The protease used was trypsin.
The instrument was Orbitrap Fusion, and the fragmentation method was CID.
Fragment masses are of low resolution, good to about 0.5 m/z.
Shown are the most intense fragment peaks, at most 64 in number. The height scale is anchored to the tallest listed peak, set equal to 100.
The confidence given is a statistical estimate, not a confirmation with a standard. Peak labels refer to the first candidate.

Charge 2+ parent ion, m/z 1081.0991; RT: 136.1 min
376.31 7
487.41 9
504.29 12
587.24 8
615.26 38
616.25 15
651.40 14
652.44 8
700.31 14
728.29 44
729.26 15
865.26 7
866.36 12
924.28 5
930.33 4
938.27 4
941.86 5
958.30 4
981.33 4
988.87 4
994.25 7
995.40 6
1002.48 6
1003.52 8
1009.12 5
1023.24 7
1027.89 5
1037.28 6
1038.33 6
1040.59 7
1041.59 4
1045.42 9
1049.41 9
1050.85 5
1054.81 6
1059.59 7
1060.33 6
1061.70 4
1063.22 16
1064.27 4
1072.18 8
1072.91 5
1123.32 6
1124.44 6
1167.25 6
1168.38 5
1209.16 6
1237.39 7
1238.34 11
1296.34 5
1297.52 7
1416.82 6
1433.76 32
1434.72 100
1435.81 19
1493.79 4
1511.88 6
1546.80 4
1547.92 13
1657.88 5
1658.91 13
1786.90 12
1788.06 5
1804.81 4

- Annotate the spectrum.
  376.31: y1 +K[TMT6plex]
504.29: y2 +Q
651.40: y3 +F
1433.76: y10
1546.80: y11 +L
487.41: b2 +[TMT6plex]-EQ
615.26: b3 +Q
728.29: b4 +L
1038.33: b7 +PVN
1416.82: y10-NH3
1493.79: b11-NH3
587.24: a3
700.31: a4
1072.18: precursor-H2O(2+)
616.25: b3 iso1
729.26: b4 iso1

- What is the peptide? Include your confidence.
  [TMT6plex]-EQQLPVNEETLFQK[TMT6plex], probability 99%

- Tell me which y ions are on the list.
  y1, y2, y3, y10 and y11.

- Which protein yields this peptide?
  Pogo transposable element with ZNF domain (POGZ, Q7Z3K3), residues 1040 to 1053.